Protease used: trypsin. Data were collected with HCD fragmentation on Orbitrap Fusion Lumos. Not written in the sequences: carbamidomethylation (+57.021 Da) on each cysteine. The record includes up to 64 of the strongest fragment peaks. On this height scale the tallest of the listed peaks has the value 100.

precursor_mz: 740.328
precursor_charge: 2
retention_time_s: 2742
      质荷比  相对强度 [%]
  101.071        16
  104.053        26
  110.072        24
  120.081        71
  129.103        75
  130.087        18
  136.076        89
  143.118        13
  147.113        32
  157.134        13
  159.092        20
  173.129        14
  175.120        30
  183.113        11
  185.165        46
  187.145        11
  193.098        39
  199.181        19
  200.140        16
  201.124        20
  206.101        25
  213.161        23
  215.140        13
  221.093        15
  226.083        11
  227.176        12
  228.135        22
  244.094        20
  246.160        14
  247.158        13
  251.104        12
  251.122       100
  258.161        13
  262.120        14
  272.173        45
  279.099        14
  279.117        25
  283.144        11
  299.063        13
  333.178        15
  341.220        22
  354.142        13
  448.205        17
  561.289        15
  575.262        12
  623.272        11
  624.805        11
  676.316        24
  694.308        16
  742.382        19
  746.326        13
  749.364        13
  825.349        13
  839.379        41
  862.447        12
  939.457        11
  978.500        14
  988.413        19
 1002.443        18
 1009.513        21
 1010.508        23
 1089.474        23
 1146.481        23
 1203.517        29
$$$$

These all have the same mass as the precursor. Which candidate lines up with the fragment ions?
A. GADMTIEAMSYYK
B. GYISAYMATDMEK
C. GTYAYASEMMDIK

Option B.

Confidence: almost certain, 99%
Fragment assignments: immonium M 104.053; y1-H2O 129.103; y1-NH3 130.087; immonium Y 136.076; y1 147.113; a2 193.098; b2 221.093; y5 623.272; y6 694.308; y7 825.349; b8-H2O 839.379; y8 988.413; y10 1146.481
Likely also present: MFNSYYDLDADK, charge 2, m/z 741.32; its peaks: b2 279.117; y3 333.178; y4 448.205; y5 561.289; y6 676.316; y8 1002.443; y9 1089.474; y10 1203.517